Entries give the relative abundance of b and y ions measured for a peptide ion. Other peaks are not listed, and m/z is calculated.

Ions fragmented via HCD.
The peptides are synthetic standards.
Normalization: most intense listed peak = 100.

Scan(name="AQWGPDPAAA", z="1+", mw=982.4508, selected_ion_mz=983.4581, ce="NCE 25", peaks=[(200.103, 7.0, "b2"), (329.182, 40.0, "y4"), (386.182, 9.0, "b3"), (443.204, 17.0, "b4"), (541.262, 49.0, "y6"), (598.283, 66.0, "y7"), (655.283, 31.0, "b6"), (784.362, 100.0, "y8"), (823.373, 51.0, "b8"), (894.410, 55.0, "b9")])

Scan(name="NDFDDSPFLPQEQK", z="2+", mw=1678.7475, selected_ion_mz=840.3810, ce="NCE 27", peaks=[(147.113, 3.0, "y1"), (230.077, 15.0, "b2"), (275.171, 3.0, "y2"), (377.146, 12.0, "b3"), (404.214, 3.0, "y3"), (492.173, 5.0, "b4"), (493.769, 2.0, "y8++"), (532.273, 3.0, "y4"), (607.199, 4.0, "b5"), (629.325, 100.0, "y5"), (694.231, 11.0, "b6"), (725.846, 2.0, "y12++"), (742.409, 11.0, "y6"), (889.478, 4.0, "y7"), (938.353, 4.0, "b8"), (986.531, 49.0, "y8"), (1051.437, 10.0, "b9"), (1073.563, 15.0, "y9"), (1188.589, 10.0, "y10"), (1303.616, 12.0, "y11"), (1450.685, 2.0, "y12")])

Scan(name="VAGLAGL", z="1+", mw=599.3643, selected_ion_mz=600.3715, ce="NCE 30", peaks=[(132.102, 9.0, "y1"), (171.113, 10.0, "b2"), (189.123, 5.0, "y2"), (228.134, 45.0, "b3"), (260.160, 26.0, "y3"), (341.218, 68.0, "b4"), (373.245, 9.0, "y4"), (412.255, 100.0, "b5"), (430.266, 28.0, "y5"), (469.277, 61.0, "b6"), (501.303, 7.0, "y6")])

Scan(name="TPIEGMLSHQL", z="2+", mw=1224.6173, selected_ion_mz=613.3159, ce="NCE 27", peaks=[(132.102, 8.0, "y1"), (199.108, 46.0, "b2"), (260.160, 17.0, "y2"), (312.192, 34.0, "b3"), (397.219, 19.0, "y3"), (441.234, 38.0, "b4"), (483.739, 12.0, "b9++"), (484.251, 29.0, "y4"), (498.256, 9.0, "b5"), (514.266, 12.0, "y9++"), (547.769, 82.0, "b10++"), (562.792, 100.0, "y10++"), (597.336, 22.0, "y5"), (629.296, 8.0, "b6"), (728.376, 12.0, "y6"), (742.380, 7.0, "b7"), (785.397, 75.0, "y7"), (914.440, 90.0, "y8"), (966.471, 21.0, "b9"), (1027.524, 52.0, "y9"), (1124.577, 4.0, "y10")])

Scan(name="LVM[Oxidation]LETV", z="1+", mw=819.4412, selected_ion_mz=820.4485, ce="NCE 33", peaks=[(213.160, 7.0, "b2"), (219.134, 5.0, "y2"), (360.195, 100.0, "b3"), (473.279, 25.0, "b4"), (602.322, 27.0, "b5"), (608.296, 10.0, "y5"), (703.370, 9.0, "b6")])